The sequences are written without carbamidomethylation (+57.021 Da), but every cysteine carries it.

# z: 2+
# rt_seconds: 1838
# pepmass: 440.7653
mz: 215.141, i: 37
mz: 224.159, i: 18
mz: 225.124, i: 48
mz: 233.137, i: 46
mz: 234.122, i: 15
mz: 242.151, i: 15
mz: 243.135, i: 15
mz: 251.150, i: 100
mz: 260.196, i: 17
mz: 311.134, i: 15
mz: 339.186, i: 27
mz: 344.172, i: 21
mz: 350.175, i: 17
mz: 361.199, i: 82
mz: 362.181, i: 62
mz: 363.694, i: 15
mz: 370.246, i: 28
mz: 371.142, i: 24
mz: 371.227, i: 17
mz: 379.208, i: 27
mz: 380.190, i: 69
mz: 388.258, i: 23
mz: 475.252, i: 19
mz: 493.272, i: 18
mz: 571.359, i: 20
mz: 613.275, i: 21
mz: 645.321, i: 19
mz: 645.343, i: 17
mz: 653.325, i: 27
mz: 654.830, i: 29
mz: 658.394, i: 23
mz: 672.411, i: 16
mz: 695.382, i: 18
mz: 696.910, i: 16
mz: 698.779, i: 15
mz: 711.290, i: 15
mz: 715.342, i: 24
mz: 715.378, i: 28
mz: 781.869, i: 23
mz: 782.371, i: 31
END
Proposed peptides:
1) [Acetyl]-SLHLQIK - 0.85
Modifications: acetylation on the N-terminus; Precursor mass error: -2.0 ppm; Measured neutral mass: 879.516 Da; Order not fixed by the main ion series: S1-L2, I6-K7
Assigned peaks:
260.196 y2
388.258 y3
243.135 b2
380.190 b3
493.272 b4
370.246 y3-H2O
371.227 y3-NH3
225.124 b2-H2O
362.181 b3-H2O
215.141 a2
379.208 int HLQ

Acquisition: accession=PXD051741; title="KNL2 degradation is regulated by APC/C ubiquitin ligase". Sample organism: Arabidopsis thaliana. Recorded for this sample: extract: IgG bead affinity purification, in-gel tryptic digest. Protein cleavage by trypsin. Acquisition instrument: maXis.